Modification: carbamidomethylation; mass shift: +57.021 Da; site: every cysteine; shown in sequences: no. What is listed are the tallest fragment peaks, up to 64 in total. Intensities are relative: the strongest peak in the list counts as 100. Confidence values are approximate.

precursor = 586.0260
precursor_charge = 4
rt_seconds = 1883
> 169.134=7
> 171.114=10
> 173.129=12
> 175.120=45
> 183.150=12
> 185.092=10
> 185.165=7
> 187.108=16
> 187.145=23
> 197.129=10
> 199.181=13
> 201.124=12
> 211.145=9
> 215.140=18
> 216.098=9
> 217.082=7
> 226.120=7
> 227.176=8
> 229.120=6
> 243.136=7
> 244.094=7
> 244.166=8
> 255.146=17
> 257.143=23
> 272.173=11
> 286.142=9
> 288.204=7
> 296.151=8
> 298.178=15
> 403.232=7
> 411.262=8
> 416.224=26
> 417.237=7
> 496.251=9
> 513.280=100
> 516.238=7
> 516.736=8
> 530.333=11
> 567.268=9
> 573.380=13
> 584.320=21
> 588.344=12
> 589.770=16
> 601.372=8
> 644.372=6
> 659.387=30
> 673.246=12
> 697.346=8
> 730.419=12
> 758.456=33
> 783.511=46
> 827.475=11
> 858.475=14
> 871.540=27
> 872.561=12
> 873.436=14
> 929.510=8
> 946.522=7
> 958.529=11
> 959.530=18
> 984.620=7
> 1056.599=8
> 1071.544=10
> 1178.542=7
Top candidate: IKHCEFDTFFSQGCAPGSPR, 0.90
PTMs: only the fixed ones; Formula: C102H149N29O31S2; Calculated monoisotopic mass: 2340.0416 Da; Backbone bonds with an ion: 7 of 19; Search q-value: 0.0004; Protein match: Transferrin-like domain-containing protein (Tf, H0UWJ0); Location: 490-509; Precursor neutral mass: 2340.075 Da; Order not fixed by the main ion series: I1-T8, F10-C14, G17-S18
Marked peaks:
| m/z | ion |
|---|---|
| 175.120 | y1 |
| 226.120 | internal APG |
| 255.146 | y2-NH3 |
| 257.143 | y5 2+ |
| 272.173 | y2 |
| 416.224 | y4 |
| 496.251 | y5-NH3 |
| 513.280 | y5 |
| 516.238 | b8 2+ |
| 516.736 | b8 2+ isotope |
| 584.320 | y6 |
| 589.770 | b9 2+ |
| 1178.542 | b9 |
Probable co-eluting peptide: SPILVATAVAAR (2+), giving b2 185.092, b3 298.178, b4 411.262, y6 588.344, y7 659.387, y8 758.456, y9 871.540, y10 984.620

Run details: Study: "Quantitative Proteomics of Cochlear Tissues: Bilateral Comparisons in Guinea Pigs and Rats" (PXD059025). The study's record names Rattus norvegicus and Cavia porcellus. The sample: run type: fraction series; material: cochlea (whole tissue); health: healthy; extract: SDS-PAGE in-gel trypsin digest; fraction: gel slice 3. The peptides come from proteins digested with trypsin. Instrument and fragmentation method: Q Exactive, HCD.